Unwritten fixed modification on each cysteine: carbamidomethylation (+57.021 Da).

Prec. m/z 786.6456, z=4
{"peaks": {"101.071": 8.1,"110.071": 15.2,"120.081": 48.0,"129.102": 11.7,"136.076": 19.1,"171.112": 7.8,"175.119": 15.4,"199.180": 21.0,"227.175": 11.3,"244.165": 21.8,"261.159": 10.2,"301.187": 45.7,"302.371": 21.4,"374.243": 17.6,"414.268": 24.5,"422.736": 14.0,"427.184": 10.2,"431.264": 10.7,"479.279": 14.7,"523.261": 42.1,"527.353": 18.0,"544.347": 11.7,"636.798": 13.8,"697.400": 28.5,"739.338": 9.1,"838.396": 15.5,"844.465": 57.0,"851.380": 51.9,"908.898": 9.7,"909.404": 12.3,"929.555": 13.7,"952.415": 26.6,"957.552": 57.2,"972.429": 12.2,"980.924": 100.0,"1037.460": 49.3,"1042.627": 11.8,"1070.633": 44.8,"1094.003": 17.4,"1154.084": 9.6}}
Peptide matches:
  RLGLAGEFLLLGSDGWADRYDVTDGYQR (prob. 90%)
PTMs: none
Precursor mass error: +1.9 ppm
Matched intensity: 78%
Bonds covered: 13 of 27
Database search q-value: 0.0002
Precursor neutral mass: 3142.553 Da
Order not fixed by the main ion series: R1-E7, G15-D18, R19-D21, T23-D24, G25-Q27
Assigned peaks: 101.071 [Q immonium], 120.081 [F immonium], 136.076 [Y immonium], 171.112 [internal-LG], 175.119 [y1], 199.180 [internal-LL-CO], 227.175 [internal-LL], 261.159 [internal-FL], 374.243 [internal-FLL], 422.736 [b8(2+)], 479.279 [b9(2+)], 523.261 [y4], 636.798 [y10(2+)], 697.400 [b7], 739.338 [y6], 838.396 [y7], 844.465 [b8], 851.380 [y14(2+)], 908.898 [y15(2+)], 909.404 [y15(2+) iso1], 929.555 [a9], 952.415 [y16(2+)], 957.552 [b9], 980.924 [y17(2+)], 1037.460 [y18(2+)], 1042.627 [a10], 1070.633 [b10], 1094.003 [y19(2+)]

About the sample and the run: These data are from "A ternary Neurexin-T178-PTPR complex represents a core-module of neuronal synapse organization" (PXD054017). Species in the dataset: Mus musculus and Rattus norvegicus. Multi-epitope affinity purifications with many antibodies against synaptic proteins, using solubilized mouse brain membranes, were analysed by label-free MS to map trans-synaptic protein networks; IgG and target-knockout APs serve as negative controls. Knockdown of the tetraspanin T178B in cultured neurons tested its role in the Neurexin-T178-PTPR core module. Conditions of this sample: material: brain membrane fraction; treatment: none (input membranes); method: Q Exactive HF-X, HCD top25. Digestion enzyme: trypsin. Fragmentation was carried out by HCD.